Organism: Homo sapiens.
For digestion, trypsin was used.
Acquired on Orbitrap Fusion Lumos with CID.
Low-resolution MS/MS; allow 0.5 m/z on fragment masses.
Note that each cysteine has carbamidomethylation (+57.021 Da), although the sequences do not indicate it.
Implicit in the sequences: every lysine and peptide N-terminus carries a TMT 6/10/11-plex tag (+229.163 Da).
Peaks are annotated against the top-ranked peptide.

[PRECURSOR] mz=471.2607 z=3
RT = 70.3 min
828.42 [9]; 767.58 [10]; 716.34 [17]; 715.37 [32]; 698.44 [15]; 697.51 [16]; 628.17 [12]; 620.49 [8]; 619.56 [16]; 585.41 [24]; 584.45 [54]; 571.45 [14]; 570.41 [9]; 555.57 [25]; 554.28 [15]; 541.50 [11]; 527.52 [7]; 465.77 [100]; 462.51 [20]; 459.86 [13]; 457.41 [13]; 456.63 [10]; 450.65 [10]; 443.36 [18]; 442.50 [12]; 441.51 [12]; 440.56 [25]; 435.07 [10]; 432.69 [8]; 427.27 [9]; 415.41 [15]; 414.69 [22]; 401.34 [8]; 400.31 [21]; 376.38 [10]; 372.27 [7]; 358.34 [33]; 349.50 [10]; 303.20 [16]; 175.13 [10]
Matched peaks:
y(1) 175.13
y(2) 303.20
y(5) 715.37
y(5)^2 358.34
y(6) 828.42
y(6)^2 414.69
b(2) 400.31
b(4) 584.45
b(5) 697.51
b(5)^2 349.50
b(8)^2 555.57
b(9)^2 619.56
a(2) 372.27
a(3) 443.36
b(4) M+1 585.41
y(5) M+1 716.34
Putative IDs: {"AVAILCN[+0.9840]HQR": "fair", "AVAILCNHQ[+0.9840]R": "speculative"}
Protein match: DNA topoisomerase 1 (TOP1, P11387); Protein positions: 625-634; Organism: Homo sapiens